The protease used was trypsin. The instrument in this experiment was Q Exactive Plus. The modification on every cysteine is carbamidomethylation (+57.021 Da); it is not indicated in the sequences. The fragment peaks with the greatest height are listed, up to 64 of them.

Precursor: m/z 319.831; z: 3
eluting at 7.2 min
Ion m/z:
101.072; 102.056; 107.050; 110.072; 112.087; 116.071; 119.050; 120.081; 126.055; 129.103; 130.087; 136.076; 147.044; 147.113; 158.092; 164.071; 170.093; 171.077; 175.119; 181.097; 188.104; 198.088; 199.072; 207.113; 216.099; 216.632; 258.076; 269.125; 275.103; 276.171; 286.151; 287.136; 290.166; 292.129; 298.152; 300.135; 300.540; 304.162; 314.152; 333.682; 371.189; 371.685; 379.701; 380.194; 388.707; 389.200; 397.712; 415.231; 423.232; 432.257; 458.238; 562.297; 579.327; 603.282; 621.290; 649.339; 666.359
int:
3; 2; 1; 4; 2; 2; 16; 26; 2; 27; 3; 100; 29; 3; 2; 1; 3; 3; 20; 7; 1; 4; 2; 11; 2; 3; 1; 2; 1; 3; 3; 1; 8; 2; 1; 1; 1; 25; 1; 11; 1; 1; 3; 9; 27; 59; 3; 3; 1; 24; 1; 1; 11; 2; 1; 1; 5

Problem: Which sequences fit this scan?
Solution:
1. YQSFKER - secure

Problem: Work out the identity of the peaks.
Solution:
101.072 → imm(Q)
102.056 → imm(E)
112.087 → imm(R-NH3)
120.081 → imm(F)
136.076 → imm(Y)
158.092 → y(1)-NH3
175.119 → y(1)
188.104 → int(QS-CO)
198.088 → int(QS-H2O)
216.099 → int(QS)
216.632 → y(3)^2
275.103 → b(2)-NH3
276.171 → int(FK)
286.151 → y(2)-H2O
287.136 → y(2)-NH3
290.166 → y(4)^2
292.129 → b(2)
304.162 → y(2)
333.682 → y(5)^2
388.707 → y(6)-H2O^2
389.200 → y(6)-NH3^2
397.712 → y(6)^2
415.231 → y(3)-NH3
432.257 → y(3)
562.297 → y(4)-NH3
579.327 → y(4)
666.359 → y(5)

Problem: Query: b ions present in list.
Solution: b2.

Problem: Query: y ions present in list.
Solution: y1, y2, y3, y4, y5 and y6.